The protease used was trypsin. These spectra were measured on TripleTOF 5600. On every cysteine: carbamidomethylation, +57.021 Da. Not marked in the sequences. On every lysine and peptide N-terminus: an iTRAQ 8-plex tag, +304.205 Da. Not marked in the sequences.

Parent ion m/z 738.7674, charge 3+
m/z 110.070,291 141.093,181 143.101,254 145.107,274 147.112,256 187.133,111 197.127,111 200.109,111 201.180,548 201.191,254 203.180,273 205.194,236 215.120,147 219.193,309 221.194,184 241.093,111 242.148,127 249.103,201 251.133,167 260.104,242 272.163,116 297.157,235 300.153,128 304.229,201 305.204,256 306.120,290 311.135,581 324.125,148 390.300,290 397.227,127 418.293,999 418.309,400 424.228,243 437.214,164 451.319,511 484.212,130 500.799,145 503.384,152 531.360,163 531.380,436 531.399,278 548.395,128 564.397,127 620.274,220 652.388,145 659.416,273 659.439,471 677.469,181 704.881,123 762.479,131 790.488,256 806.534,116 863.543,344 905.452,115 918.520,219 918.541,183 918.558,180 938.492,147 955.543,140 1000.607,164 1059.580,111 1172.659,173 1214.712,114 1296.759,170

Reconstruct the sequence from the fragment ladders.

Since the precursor at m/z 738.7674 has charge 3+, its neutral mass is 2213.280 Da.

The y ladder begins at 19.018 (water plus a proton) and is read from the C-terminus:
y1 451.319: +432.301 = K(+304.21)
y2 564.397: +113.078 = L/I
y4 806.534: +242.137 = possibly E + L/I (order not shown)
y5 863.543: +57.009 = G
y6 1000.607: +137.064 = H
y ion 1296.759: +296.152 = a gap of unknown composition
Between the last y ion and the whole peptide (MH+): 917.53 = a gap of unknown composition

b series, read from the N-terminus, beginning at a proton (1.007):
b1 418.293: +417.286 = L/I with the terminal +304.21
b2 531.380: +113.087 = L/I
b3 659.439: +128.059 = Q
b4 790.488: +131.049 = M
b5 918.541: +128.053 = Q

From these steps alone: LLQMQ(296.152 Da)HG(242.137 Da)LK. Each L may be isoleucine.

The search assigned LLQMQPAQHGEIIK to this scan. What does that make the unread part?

296.152 Da is PAQ, whose residues add up to 296.148.
242.137 Da is EI, whose residues add up to 242.127.
Peptide mass: 2213.282 Da (calculated).

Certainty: 0.99
Peak identities: 451.319 y1+; 564.397 y2+; 806.534 y4+; 863.543 y5+; 1000.607 y6+; 500.799 y6++; 1296.759 y9+; 418.293 b1+; 531.380 b2+; 659.439 b3+; 790.488 b4+; 918.541 b5+; 704.881 b10++; 390.300 a1+; 503.384 a2+; 762.479 a4+; 297.157 QPA internal; 300.153 GEI internal; 437.214 HGEI internal; 620.274 PAQHGE internal; 110.070 Imm-H